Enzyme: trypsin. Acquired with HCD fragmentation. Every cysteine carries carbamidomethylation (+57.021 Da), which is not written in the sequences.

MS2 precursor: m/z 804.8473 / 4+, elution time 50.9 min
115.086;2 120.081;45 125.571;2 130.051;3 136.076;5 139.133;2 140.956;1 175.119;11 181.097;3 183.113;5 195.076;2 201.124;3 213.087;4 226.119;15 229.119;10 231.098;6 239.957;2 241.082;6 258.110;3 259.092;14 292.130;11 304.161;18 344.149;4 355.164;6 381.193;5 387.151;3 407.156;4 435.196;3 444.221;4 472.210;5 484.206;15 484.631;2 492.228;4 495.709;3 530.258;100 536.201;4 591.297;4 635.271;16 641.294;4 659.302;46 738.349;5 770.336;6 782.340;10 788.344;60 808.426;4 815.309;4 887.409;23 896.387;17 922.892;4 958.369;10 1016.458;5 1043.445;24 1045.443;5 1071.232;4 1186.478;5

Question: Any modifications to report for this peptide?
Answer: Nope.

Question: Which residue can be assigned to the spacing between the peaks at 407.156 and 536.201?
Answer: The gap amounts to 129.045; the matching residue is glutamate (E) at residue mass 129.043.

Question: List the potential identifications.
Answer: YQDEVFGGFVTEPQEESEEEVEEPEER, 99%

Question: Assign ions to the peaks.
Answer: [(530.258, "y4"), (788.344, "y6"), (659.302, "y5"), (120.081, "F immonium"), (1043.445, "b9"), (887.409, "y7"), (304.161, "y2"), (896.387, "b8"), (635.271, "b5"), (226.119, "int(PQ)"), (484.206, "int(EPQE)"), (259.092, "int(EE)"), (175.119, "y1"), (292.130, "b2"), (782.340, "b6"), (229.119, "int(EV)"), (355.164, "int(EPQ)"), (231.098, "int(TE)"), (241.082, "int(EE-18)"), (770.336, "y6-18"), (1016.458, "y8"), (136.076, "Y immonium"), (183.113, "int(VT-18)"), (922.892, "y15(2+)"), (407.156, "b3"), (344.149, "int(DEV)"), (641.294, "y5-18"), (536.201, "b4"), (213.087, "int(TE-18)"), (201.124, "int(VT)"), (387.151, "int(QEE)"), (258.110, "int(QE)")]

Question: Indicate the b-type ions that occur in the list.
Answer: b2, b3, b4, b5, b6, b8 and b9.